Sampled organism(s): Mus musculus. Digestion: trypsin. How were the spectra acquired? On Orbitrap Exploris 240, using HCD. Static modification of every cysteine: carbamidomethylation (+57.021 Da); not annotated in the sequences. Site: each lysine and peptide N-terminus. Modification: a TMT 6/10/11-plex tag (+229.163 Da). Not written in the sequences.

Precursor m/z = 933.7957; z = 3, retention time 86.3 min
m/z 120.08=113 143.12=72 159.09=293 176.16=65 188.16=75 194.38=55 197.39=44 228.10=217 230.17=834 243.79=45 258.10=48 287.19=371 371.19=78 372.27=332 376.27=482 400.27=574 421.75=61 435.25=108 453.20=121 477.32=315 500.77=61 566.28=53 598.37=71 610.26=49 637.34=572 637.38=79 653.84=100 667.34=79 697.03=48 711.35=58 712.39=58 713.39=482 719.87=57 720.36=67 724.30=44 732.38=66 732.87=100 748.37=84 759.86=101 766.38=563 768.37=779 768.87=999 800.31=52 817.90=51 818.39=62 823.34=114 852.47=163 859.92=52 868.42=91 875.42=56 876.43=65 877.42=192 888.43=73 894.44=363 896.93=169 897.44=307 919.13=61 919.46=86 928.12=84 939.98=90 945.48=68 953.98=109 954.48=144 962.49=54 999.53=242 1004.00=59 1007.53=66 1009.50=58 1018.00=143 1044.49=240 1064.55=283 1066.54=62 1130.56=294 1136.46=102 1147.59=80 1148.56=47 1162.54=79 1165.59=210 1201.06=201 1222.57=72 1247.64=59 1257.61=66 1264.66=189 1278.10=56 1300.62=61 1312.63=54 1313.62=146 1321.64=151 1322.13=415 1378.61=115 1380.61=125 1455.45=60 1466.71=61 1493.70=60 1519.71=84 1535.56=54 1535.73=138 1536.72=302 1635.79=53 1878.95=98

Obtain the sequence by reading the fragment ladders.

In neutral form, the 3+ precursor at m/z 933.7957 has a mass of 2798.365 Da.

From a start of water plus a proton (19.018), the y ions read from the C-terminal end:
y1 376.27: +357.25 = K(+229.16)
y2 477.32: +101.05 = T
y3 637.34: +160.02 = C(+57.02)
y4 766.38: +129.04 = E
y5 894.44: +128.06 = Q
y6 1007.53: +113.09 = L/I
y7 1064.55: +57.02 = G
y8 1165.59: +101.04 = T
y9 1264.66: +99.07 = V
y11 1466.71: +202.05 = a gap that could be D + S
What remains between the final y ion and the whole peptide (MH+)? 1332.66 = residues not identified by this step

Starting from a proton (1.007), the b series reads from the N-terminus:
b1 287.19: +286.18 = G with the terminal +229.16
b2 400.27: +113.08 = L/I
b4 598.37: +198.10 = a gap that could be P + T
b5 713.39: +115.02 = D
b 1535.73: +822.34 = residues not identified by this step

b 713.39 plus y 1466.71 differs from the neutral mass plus two protons by 620.28 = residues not identified by this step

From these steps alone: GL(198.10 Da)D(620.28 Da)(202.05 Da)VTGLQECTK. Each L may be isoleucine.

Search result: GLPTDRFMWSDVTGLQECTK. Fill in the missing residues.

Gap 198.10 -> PT (198.100)
Gap 620.28 -> RFMW (620.289)
Gap 202.05 -> SD (202.059)
The whole peptide comes to 2798.414 Da, against 2798.365 measured.

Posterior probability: 0.99
Peak annotations: b_11++ isotope at 768.87, tag ion at 230.17, b_11++ at 768.37, b_2+ at 400.27, y_3+ at 637.34, y_4+ at 766.38, y_1+ at 376.27, b_5+ at 713.39, b_1+ at 287.19, y_5+ at 894.44, a_2+ at 372.27, y_2+ at 477.32, b_14++ isotope at 897.44, b_8-NH3+ at 1130.56, immonium W at 159.09, y_7+ at 1064.55, b_7-NH3+ at 999.53, y_8+ at 1165.59, y_5-NH3+ at 877.42, y_9+ at 1264.66, b_14++ at 896.93, b_6-NH3+ at 852.47, b_11+ at 1535.73, immonium F at 120.08, b_6++ at 435.25, b_11-NH3++ at 759.86, b_13++ at 868.42, y_4-H2O+ at 748.37, prec-NH3+++ at 928.12, y_8-H2O+ at 1147.59, b_9++ at 667.34, internal LQE at 371.19, b_14-NH3++ at 888.43, b_4+ at 598.37, y_6+ at 1007.53, y_5-H2O+ at 876.43, y_11+ at 1466.71, y_9-NH3+ at 1247.64, b_13-NH3++ at 859.92, b_12++ at 817.90, internal QE at 258.10, y_8-NH3+ at 1148.56